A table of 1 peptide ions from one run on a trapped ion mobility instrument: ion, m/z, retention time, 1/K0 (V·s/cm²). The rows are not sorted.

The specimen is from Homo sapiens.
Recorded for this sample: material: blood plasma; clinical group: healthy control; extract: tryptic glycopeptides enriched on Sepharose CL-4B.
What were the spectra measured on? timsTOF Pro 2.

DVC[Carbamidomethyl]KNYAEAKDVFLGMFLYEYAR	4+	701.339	14.4	0.914